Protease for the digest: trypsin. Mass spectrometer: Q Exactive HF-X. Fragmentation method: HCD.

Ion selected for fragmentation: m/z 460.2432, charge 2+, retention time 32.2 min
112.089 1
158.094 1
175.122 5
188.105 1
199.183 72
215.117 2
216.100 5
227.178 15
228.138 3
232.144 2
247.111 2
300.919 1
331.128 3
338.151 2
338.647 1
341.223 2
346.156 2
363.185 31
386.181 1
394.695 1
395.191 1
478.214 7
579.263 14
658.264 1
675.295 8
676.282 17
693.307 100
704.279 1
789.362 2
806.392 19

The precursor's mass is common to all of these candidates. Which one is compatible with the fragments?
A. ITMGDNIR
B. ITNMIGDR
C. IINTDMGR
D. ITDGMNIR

The answer is C.

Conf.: 99%
Explained peaks: 693.31 y6, 199.18 a2, 363.19 y3, 806.39 y7, 676.28 y6-NH3, 227.18 b2, 579.26 y5, 675.30 y6-H2O, 478.21 y4, 175.12 y1, 216.10 internal NT, 331.13 internal NTD, 228.14 internal IN, 789.36 y7-NH3, 232.14 y2, 338.15 y6-H2O++, 341.22 b3, 346.16 y3-NH3, 215.12 y2-NH3, 158.09 y1-NH3, 338.65 y6-NH3++, 394.70 y7-H2O++, 188.11 internal NT-CO, 395.19 y7-NH3++, 112.09 immonium R-NH3